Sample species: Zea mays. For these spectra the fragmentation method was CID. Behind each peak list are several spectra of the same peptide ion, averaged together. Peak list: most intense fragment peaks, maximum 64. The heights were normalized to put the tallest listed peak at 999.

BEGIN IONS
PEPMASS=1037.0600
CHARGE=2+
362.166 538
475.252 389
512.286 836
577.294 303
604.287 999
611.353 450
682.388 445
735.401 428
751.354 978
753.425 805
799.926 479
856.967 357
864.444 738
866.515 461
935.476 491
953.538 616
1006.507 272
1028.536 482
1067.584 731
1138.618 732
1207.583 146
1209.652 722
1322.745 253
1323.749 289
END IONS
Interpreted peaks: 604.287 is b5 | 751.354 is b6 | 512.286 is y4 | 753.425 is y7 | 864.444 is b7 | 1138.618 is y11 | 1067.584 is y10 | 1209.652 is y12 | 953.538 is y9 | 362.166 is b3 | 935.476 is b8 | 1028.536 is p-NH3^2+ | 799.926 is y15^2+ | 866.515 is y8 | 611.353 is y5 | 682.388 is y6 | 735.401 is y14^2+ | 475.252 is b4 | 1323.749 is y13 iso1 | 1006.507 is b9 | 1322.745 is y13 | 1207.583 is b11
ID: DFVLEFLAANSIAAVHLSR 0.99
Mods: none
Chemical formula: C95H149N25O27
Calculated monoisotopic mass: 2072.1055 Da
Matched intensity: 95%
Order taken from the database: D1-V3, H16-R19